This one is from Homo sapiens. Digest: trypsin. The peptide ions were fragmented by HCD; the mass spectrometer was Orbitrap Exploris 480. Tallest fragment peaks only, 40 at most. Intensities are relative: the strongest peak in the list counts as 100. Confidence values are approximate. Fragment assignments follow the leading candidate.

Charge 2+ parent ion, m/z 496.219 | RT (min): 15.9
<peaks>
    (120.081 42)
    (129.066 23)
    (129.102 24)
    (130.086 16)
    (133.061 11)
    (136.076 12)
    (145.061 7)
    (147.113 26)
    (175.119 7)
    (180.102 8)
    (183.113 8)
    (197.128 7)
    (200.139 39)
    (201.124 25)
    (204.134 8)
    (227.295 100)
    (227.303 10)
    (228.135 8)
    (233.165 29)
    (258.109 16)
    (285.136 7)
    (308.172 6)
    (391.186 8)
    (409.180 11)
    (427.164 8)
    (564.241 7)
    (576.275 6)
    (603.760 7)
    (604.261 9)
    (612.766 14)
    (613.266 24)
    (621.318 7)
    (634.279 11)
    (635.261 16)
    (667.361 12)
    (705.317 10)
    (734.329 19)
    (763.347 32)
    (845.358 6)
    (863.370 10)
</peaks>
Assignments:
- y1+, 133.061
- y3+, 427.164
- y5+, 635.261
- y6+, 734.329
- y7+, 863.370
- b2+, 129.066
- b3+, 258.109
- y7-H2O+, 845.358
- int(VAH), 308.172
- Imm-F, 120.081
Matches:
  GAEVAHFM(+15.99)N, near certain, 98%
Explained intensity: 24%; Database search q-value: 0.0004; Species: Homo sapiens; Cleavage: one end was not made by the enzyme; Residues whose order the peaks leave open: G1-A2, A5-H6, F7-M8